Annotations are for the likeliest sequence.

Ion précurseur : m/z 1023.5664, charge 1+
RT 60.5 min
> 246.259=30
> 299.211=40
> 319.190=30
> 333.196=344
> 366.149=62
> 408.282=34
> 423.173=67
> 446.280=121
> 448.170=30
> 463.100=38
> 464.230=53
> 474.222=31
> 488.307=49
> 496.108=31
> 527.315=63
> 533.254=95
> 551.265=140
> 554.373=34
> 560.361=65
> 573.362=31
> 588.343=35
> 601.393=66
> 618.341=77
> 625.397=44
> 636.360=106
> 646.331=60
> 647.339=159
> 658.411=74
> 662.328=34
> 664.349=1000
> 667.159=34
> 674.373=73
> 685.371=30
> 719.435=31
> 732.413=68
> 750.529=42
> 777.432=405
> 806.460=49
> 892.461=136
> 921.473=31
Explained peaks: y5 at 601.393; y6 at 658.411; b3 at 366.149; b4 at 423.173; b5 at 551.265; b6 at 664.349; b7 at 777.432; b8 at 892.461; b5-H2O at 533.254; a6 at 636.360; internal-GKL at 299.211; internal-FGK at 333.196; internal-FGKL at 446.280; internal-MFGK at 464.230
Candidate: SMFGKLIDL
Posterior probability: 99%
Modified residues: none; Formula: C47H78N10O13S; Precursor error: +11.8 ppm; Intensity explained: 69%; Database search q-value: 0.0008; Protein match: Integrator complex subunit 14 (INTS14, Q96SY0); Position in protein: 199-207; Organism: Homo sapiens; Residues the ladder does not order: S1-F3

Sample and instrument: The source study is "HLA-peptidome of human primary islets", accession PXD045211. Sample: Homo sapiens. Islets lysed by bead beating in IGEPAL buffer; HLA-I complexes immunoprecipitated with W6/32 beads, peptides acid-eluted, 5 kDa filtered, C18 cleaned; nanoElute Aurora C18 60 min gradient on timsTOF SCP, DDA-PASEF. The sample: material: pancreatic islets; clinical group: non-diabetic donor; treatment: none (untreated); extract: HLA class I-bound peptides (W6/32 immunoprecipitation). No protease was used to prepare these peptides. The spectra were recorded on timsTOF SCP.